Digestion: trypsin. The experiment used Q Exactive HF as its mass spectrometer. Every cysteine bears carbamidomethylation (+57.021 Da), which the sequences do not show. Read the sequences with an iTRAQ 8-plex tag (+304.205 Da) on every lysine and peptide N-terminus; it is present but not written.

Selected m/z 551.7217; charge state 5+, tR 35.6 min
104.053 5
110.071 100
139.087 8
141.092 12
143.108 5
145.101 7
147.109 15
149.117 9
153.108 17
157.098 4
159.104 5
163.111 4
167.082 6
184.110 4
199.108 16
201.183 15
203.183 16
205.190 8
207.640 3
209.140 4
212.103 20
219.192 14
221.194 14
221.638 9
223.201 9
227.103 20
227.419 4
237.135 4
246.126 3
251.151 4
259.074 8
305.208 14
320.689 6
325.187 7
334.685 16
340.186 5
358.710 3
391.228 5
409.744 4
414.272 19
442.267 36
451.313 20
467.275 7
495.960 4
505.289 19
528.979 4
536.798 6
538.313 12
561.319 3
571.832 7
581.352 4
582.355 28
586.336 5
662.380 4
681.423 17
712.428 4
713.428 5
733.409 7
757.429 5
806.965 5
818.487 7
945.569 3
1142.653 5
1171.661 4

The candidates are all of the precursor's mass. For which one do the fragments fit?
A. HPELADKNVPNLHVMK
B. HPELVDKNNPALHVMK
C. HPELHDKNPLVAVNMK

Option A. Matched b and y fragment ions: 16 for A, 9 for B and 7 for C.

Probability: 99%
Assignments: 451.31 = y1; 582.36 = y2; 681.42 = y3; 818.49 = y4; 409.74 = y4++; 1142.65 = y7; 571.83 = y7++; 442.27 = b1; 221.64 = b1++; 334.69 = b3++; 391.23 = b4++; 467.28 = b7+++; 757.43 = b8++; 505.29 = b8+++; 806.97 = b9++; 538.31 = b9+++; 414.27 = a1; 199.11 = int(PE-CO); 209.14 = int(HV-CO); 212.10 = int(PN); 227.10 = int(PE); 237.14 = int(HV); 251.15 = int(LH); 325.19 = int(PNL); 340.19 = int(PEL); 733.41 = int(ADKN); 104.05 = immonium M; 110.07 = immonium H